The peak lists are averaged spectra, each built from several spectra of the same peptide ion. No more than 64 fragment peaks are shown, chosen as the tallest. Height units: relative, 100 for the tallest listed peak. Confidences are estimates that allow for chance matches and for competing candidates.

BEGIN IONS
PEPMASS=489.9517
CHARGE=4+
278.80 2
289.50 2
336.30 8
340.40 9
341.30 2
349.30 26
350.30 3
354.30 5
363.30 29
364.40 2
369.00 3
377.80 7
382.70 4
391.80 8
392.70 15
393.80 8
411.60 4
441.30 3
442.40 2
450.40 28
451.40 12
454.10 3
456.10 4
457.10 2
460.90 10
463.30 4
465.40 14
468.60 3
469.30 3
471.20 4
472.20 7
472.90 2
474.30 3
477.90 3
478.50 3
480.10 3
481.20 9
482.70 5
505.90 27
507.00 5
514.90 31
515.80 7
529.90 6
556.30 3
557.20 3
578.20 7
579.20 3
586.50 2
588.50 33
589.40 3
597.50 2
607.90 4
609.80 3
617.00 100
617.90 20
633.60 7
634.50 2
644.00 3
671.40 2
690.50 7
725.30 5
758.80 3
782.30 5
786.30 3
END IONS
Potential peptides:
1. C(cam)KC(cam)EFGFELDDDEHR: 99%
PTMs: carbamidomethylation on C1 and carbamidomethylation on C3
Elemental formula: C81H117N23O30S2
Theoretical neutral mass: 1955.7778 Da
Bonds covered: 8 of 14
Protein: Low-density lipoprotein receptor-related protein 2 (Lrp2, P98158)
Protein positions: 688-702
Organism: Rattus norvegicus
Matched peaks:
336.30,y5++
363.30,b5++
392.70,y9+++
450.40,y7++
460.90,y11+++
465.40,b7++
505.90,y8-H2O++
514.90,y8++
556.30,y4
578.20,b4
579.20,b4 iso1
588.50,y9++
617.00,y10++
671.40,y5
725.30,b5
782.30,b6
786.30,y6

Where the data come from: The sample originates from Rattus norvegicus. The spectra were recorded with CID fragmentation. Fragment m/z values are accurate only to about 0.5.